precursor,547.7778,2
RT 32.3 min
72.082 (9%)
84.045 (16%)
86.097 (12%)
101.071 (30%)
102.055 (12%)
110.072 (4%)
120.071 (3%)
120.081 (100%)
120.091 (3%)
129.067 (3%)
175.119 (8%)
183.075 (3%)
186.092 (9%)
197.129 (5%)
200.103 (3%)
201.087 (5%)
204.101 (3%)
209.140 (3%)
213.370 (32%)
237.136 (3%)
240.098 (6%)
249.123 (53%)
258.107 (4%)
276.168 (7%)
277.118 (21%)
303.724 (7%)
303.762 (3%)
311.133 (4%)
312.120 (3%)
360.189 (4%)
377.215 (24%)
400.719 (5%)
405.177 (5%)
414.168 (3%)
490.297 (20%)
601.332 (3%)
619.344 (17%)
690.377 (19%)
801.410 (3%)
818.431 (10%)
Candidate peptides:
1. FEQAEITTR [99%]
Modified residues: none | Calculated monoisotopic mass: 1093.5404 Da | From protein: Elongation factor P (efp, A0A3F3H0B9) | Residues: 61-69 | Neutral mass: 1093.541 Da | Order not fixed by the main ion series: F1-E2
Peak annotations: {"84.05": "imm. E-H2O", "86.10": "imm. L/I", "101.07": "imm. Q", "102.06": "imm. E", "120.08": "imm. F", "175.12": "y1", "183.08": "int(AE-H2O)", "200.10": "int(QA)", "201.09": "int(AE)", "237.14": "y4-NH3^2", "240.10": "int(EQ-H2O)", "249.12": "a2", "258.11": "int(EQ)", "276.17": "y2", "277.12": "b2", "360.19": "y3-NH3", "377.22": "y3", "400.72": "y7-H2O^2", "405.18": "b3", "490.30": "y4", "601.33": "y5-H2O", "619.34": "y5", "690.38": "y6", "801.41": "y7-NH3", "818.43": "y7"}

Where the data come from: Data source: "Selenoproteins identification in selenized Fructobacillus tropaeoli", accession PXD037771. Biological source: Fructobacillus tropaeoli. Sample conditions: strain: CRL 2034; material: cell-free extract; medium: MRSf; time: 24 h growth; extract: size-exclusion chromatography selenium peak fraction, trypsin digest. Digest: trypsin. Mass spectrometer: Q Exactive HF. Fragmentation method: HCD.